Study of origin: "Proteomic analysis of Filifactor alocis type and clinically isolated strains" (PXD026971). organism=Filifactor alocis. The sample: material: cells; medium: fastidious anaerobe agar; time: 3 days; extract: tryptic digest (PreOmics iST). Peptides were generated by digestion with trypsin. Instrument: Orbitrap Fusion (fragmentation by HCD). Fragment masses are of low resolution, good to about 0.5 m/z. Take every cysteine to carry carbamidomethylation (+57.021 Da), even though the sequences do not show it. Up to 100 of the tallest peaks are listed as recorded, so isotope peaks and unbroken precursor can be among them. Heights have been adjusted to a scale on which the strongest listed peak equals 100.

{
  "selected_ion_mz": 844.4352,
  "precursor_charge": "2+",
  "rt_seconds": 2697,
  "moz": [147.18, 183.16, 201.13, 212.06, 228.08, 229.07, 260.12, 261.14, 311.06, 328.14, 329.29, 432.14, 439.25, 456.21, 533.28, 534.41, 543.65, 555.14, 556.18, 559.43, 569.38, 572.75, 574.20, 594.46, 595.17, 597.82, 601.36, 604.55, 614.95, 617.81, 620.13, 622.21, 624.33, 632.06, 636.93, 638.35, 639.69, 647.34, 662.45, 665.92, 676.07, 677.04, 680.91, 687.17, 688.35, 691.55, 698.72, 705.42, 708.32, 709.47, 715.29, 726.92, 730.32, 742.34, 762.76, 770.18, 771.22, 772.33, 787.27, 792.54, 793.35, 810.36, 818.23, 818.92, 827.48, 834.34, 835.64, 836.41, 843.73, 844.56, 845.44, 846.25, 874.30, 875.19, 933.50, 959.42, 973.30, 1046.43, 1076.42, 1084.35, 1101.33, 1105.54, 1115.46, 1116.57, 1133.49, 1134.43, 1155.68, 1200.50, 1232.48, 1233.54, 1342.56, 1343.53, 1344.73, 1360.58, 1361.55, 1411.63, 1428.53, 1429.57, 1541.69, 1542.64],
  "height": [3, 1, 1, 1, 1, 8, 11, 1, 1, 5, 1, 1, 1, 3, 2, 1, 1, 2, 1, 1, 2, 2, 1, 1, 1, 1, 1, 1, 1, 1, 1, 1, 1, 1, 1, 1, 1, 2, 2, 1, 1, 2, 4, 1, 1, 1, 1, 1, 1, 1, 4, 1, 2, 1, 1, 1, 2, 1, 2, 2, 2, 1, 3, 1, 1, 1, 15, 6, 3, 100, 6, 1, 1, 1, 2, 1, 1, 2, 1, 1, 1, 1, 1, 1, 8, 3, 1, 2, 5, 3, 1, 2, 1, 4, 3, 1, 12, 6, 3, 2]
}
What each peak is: 835.64 -> precursor-H2O++, 1428.53 -> b13, 260.12 -> y2, 229.07 -> b2, 1133.49 -> y10, 1429.57 -> b13 isotope, 328.14 -> b3, 1232.48 -> y11, 1360.58 -> y12, 680.91 -> y12++, 147.18 -> y1, 1134.43 -> y10 isotope, 456.21 -> b4, 1541.69 -> b14, 818.23 -> y7, 1361.55 -> y12 isotope, 1233.54 -> y11 isotope, 730.32 -> y13++, 555.14 -> b5, 1542.64 -> b14 isotope, 933.50 -> y8, 787.27 -> y14++, 662.45 -> y6, 1343.53 -> y12-NH3, 1046.43 -> y9, 533.28 -> y5, 212.06 -> b2-NH3, 432.14 -> y4, 1155.68 -> b10, 1411.63 -> b13-NH3, 439.25 -> b4-NH3, 1115.46 -> y10-H2O, 624.33 -> b6-H2O, 201.13 -> a2, 1342.56 -> y12-H2O, 1344.73 -> y12-NH3 isotope, 556.18 -> b5 isotope, 311.06 -> b3-NH3, 1116.57 -> y10-H2O isotope
Ranked matches:
#1 NNVQVSIDRETGDIK (0.99)
Elemental formula: C69H118N22O27; Explained intensity: 41%; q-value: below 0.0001; Species: Filifactor alocis; Measured neutral mass: 1686.856 Da; Order not shown by the fragments: G12-D13